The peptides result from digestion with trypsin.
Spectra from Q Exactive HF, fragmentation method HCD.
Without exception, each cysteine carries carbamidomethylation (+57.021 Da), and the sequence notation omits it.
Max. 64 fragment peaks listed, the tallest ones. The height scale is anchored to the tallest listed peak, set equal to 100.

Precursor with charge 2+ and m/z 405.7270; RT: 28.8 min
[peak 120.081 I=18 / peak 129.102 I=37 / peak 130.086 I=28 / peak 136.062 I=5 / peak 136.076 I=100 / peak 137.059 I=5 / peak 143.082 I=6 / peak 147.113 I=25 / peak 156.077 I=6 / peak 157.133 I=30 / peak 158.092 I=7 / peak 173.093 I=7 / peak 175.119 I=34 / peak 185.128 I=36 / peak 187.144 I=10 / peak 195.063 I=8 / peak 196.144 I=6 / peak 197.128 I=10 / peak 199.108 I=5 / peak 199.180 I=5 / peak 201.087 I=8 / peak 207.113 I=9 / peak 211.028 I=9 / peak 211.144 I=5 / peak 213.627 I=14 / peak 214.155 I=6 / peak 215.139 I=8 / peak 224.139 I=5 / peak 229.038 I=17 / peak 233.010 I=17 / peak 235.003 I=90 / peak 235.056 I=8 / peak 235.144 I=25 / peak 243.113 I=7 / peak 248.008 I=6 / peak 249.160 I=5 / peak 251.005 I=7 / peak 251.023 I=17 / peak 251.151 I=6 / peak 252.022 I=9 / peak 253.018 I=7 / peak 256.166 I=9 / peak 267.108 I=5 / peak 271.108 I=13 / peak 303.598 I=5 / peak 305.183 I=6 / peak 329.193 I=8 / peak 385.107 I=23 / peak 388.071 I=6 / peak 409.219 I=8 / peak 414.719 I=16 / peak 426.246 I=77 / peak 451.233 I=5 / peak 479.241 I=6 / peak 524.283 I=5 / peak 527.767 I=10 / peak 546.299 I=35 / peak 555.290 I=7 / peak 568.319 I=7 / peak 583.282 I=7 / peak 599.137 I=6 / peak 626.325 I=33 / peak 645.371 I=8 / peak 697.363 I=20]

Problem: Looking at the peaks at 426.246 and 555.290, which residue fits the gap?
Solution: Measured gap 129.044 versus residue mass 129.043: a match to glutamate (E).

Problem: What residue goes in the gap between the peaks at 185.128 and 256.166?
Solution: The two peaks differ by 71.038; this matches alanine (A), residue mass 71.037.

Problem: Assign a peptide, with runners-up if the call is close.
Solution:
1. LAAEPPGR - 0.99

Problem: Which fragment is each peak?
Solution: 157.133 is a2; 158.092 is y1-NH3; 175.119 is y1; 185.128 is b2; 213.627 is y4^2; 256.166 is b3; 329.193 is y3; 409.219 is y4-NH3; 426.246 is y4; 555.290 is y5; 626.325 is y6; 697.363 is y7

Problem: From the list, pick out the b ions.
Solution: b2 and b3.

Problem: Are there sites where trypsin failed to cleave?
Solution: There are none.